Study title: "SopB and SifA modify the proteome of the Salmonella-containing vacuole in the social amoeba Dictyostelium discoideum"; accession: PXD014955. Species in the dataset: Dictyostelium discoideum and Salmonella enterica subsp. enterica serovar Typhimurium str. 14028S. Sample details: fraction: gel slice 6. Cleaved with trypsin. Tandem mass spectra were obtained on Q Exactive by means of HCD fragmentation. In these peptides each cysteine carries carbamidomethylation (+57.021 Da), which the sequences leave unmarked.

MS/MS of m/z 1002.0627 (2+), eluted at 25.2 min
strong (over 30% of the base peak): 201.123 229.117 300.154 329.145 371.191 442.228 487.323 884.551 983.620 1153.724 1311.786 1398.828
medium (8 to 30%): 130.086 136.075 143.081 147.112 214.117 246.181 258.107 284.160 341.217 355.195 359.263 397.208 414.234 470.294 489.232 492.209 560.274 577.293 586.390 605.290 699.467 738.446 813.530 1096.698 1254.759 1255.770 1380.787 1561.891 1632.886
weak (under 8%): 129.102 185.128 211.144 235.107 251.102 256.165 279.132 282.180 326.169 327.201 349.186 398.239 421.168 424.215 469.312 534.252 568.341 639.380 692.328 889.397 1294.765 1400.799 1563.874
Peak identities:
y1 +K: 147.112
y2 +V: 246.181
y3 +L: 359.263
y4 +Q: 487.323
y5 +V: 586.390
y6 +L: 699.467
y8 +AN: 884.551
y9 +V: 983.620
y10 +L: 1096.698
y11 +G: 1153.724
y13 +GT: 1311.786
y14 +S: 1398.828
y15 +Y: 1561.891
b2 +DI: 229.117
b3 +A: 300.154
b4 +A: 371.191
b5 +A: 442.228
b6 +Y: 605.290
b7 +S: 692.328
y1-H2O: 129.102
y1-NH3: 130.086
y4-H2O: 469.312
y4-NH3: 470.294
y13-NH3: 1294.765
b5-H2O: 424.215
b10-H2O: 889.397
a2: 201.123
a5: 414.234
a6: 577.293
internal AA: 143.081
internal IA: 185.128
internal AAA: 214.117
internal AY: 235.107
internal YS: 251.102
internal IAA: 256.165
internal NLV: 327.201
internal LVQ: 341.217
internal LVAN: 398.239
immonium Y: 136.075
Match: DIAAAYSGTGLVANLVQLVK 0.99
Molecular formula: C90H151N23O28
Calculated mass: 2002.1099 Da
Mass error: +0.5 ppm
Cleavages seen: 16 of 19
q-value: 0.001